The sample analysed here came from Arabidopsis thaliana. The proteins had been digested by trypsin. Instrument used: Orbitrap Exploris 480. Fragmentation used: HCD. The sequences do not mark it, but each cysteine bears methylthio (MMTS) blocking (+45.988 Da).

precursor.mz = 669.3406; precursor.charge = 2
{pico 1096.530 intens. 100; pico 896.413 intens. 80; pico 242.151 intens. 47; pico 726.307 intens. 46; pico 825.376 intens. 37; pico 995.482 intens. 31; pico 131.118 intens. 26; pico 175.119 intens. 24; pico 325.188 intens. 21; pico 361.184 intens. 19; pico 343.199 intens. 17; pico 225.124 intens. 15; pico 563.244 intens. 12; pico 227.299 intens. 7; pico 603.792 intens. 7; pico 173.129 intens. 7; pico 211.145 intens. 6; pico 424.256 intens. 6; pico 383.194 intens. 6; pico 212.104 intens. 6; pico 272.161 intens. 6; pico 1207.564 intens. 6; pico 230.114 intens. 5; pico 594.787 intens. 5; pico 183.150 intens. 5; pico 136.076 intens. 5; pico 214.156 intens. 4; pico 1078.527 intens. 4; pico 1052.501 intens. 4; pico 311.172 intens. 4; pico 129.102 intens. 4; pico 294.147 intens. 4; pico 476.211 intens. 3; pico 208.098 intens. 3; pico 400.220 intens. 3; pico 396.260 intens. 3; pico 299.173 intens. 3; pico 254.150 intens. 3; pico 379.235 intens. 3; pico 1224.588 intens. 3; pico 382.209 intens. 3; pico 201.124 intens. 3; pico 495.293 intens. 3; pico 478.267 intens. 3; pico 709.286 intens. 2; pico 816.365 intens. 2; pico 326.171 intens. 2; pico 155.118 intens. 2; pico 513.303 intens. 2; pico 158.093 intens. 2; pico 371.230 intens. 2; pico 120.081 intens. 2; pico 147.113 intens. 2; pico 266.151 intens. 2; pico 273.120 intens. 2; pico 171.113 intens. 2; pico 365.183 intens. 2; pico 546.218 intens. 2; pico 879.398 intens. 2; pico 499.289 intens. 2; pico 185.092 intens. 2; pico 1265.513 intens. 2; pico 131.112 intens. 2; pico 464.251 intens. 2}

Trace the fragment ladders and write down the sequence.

With a charge of 2+, the precursor at m/z 669.3406 amounts to 1336.667 Da as a neutral molecule.

y series, reading in from the C-terminus, initial value water plus a proton (19.018):
y1 175.119: +156.101 = R
y ion 361.184: +186.065 = a gap consistent with W, or A + D, or E + G
y ion 476.211: +115.027 = D
y ion 563.244: +87.033 = S
y ion 726.307: +163.063 = Y
y ion 825.376: +99.069 = V
y ion 896.413: +71.037 = A
y ion 995.482: +99.069 = V
y ion 1096.530: +101.048 = T
y ion 1224.588: +128.058 = Q
MH+ minus the last y ion: 113.09 = L/I

b series read N-terminus first; origin at a proton (1.007):
b2 242.151: +241.144 = a gap consistent with L/I + Q
b3 343.199: +101.048 = T
b5 513.303: +170.104 = a gap consistent with A + V, or G + L/I

Sequence with mass gaps: LQTVAVYSD[gap 186.065]R. L stands for leucine or isoleucine, which have the same mass.

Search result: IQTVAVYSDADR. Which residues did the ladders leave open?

AD accounts for the 186.065 gap (calc. 186.064).
Whole peptide: calculated 1336.662 Da, measured 1336.667.

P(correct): 0.99
Peak assignments:
175.119: y1 +R
361.184: y3 +AD
476.211: y4 +D
563.244: y5 +S
726.307: y6 +Y
825.376: y7 +V
896.413: y8 +A
995.482: y9 +V
1096.530: y10 +T
1224.588: y11 +Q
242.151: b2 +IQ
343.199: b3 +T
513.303: b5 +VA
158.093: y1-NH3
273.120: y2-NH3
546.218: y5-NH3
709.286: y6-NH3
1078.527: y10-H2O
1207.564: y11-NH3
603.792: y11-H2O++
225.124: b2-NH3
325.188: b3-H2O
326.171: b3-NH3
424.256: b4-H2O
495.293: b5-H2O
214.156: a2
171.113: int. VA
173.129: int. TV-CO
201.124: int. TV
212.104: int. QT-H2O
230.114: int. QT
254.150: int. TVA-H2O
272.161: int. TVA
371.230: int. TVAV
400.220: int. QTVA
136.076: imm Y